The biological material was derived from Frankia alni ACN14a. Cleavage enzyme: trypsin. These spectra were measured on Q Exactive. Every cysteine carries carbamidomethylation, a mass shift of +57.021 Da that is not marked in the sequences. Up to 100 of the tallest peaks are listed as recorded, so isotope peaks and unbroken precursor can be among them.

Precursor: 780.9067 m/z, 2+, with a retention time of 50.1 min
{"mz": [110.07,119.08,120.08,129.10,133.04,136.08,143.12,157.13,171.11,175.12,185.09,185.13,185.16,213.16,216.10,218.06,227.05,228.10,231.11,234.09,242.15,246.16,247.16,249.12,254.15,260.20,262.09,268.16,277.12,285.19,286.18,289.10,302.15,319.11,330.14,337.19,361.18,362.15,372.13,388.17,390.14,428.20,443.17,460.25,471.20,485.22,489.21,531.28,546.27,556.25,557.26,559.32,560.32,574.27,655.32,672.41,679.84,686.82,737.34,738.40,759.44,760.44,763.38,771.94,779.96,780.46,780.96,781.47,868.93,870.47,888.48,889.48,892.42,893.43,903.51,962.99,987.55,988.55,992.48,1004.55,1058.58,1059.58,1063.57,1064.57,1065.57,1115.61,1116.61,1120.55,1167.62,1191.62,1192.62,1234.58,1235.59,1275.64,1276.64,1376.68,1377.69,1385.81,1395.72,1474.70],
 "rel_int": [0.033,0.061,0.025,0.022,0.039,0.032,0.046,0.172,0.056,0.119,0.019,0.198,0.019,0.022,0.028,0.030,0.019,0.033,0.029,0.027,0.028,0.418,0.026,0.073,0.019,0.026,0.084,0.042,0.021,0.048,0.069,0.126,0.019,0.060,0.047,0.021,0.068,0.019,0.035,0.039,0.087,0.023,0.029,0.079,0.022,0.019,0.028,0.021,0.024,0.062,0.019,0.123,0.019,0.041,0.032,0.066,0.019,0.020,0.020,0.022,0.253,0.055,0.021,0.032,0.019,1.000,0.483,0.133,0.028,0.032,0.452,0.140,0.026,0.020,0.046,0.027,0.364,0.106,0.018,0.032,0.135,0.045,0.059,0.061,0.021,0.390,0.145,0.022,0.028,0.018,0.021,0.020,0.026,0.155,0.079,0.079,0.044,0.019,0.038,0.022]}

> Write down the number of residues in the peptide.
Number of residues: 15.

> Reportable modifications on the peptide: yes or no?
No, none.

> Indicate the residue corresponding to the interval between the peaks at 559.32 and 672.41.
The distance between the peaks is 113.09, which fits the residue mass of leucine or isoleucine (L/I), 113.08.

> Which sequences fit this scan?
- ALTCGAVESIVVDAR	99%

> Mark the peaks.
- imm. C(cam), 133.04
- internal AV-CO, 143.12
- a2, 157.13
- internal AV, 171.11
- y1, 175.12
- b2, 185.13
- internal IV-CO, 185.16
- internal IV, 213.16
- internal CG, 218.06
- internal TC-CO, 234.09
- y2, 246.16
- y2 13C, 247.16
- internal TC, 262.09
- b3-H2O, 268.16
- b3, 286.18
- internal CGA, 289.10
- internal TCG, 319.11
- y3, 361.18
- internal CGAV, 388.17
- internal TCGA, 390.14
- b4-H2O, 428.20
- y4, 460.25
- b5-H2O, 485.22
- a6, 546.27
- b6-H2O, 556.25
- b6-H2O 13C, 557.26
- y5, 559.32
- y5 13C, 560.32
- b6, 574.27
- y6, 672.41
- y13-H2O^2, 679.84
- y7, 759.44
- y7 13C, 760.44
- y8-H2O, 870.47
- y8, 888.48
- y8 13C, 889.48
- y9, 987.55
- y9 13C, 988.55
- y10, 1058.58
- y10 13C, 1059.58
- y11, 1115.61
- y11 13C, 1116.61
- y12, 1275.64
- y12 13C, 1276.64
- y13, 1376.68
- y13 13C, 1377.69

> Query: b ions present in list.
b2, b3 and b6.

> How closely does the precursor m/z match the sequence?
+0.7 ppm, based on a calculated m/z of 780.9061.